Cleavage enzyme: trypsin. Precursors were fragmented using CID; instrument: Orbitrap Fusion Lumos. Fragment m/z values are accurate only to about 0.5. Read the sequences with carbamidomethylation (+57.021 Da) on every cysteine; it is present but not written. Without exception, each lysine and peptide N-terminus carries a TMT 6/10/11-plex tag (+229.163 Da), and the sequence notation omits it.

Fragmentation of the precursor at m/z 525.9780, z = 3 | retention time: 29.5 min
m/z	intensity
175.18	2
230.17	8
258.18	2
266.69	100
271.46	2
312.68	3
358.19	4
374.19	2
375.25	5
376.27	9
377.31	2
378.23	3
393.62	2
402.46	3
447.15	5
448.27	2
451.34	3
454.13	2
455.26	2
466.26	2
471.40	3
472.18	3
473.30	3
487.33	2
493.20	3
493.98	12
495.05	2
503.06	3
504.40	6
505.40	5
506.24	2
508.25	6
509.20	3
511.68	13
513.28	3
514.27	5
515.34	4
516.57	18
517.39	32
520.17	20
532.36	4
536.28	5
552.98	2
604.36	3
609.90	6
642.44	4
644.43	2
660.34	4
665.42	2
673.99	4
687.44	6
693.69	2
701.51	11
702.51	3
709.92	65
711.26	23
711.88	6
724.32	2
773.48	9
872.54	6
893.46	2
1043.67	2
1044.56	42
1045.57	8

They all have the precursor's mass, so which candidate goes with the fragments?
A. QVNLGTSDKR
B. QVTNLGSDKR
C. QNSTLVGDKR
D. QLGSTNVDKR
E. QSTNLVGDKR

C, i.e. QNSTLVGDKR. The number of matched b and y ions is 9 for A, 7 for B, 14 for C, 10 for D and 12 for E.

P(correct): 99%
Fragment ions: 175.18 [y1], 266.69 [y2^2], 358.19 [b1], 402.46 [y5^2], 455.26 [b2-17], 472.18 [b2], 520.17 [p-18^3], 532.36 [y2], 552.98 [y8^2], 609.90 [y9^2], 642.44 [b4-18], 660.34 [b4], 687.44 [y4-17], 701.51 [b9^2], 773.48 [b5], 872.54 [b6], 1044.56 [b8], 1045.57 [b8 isotope]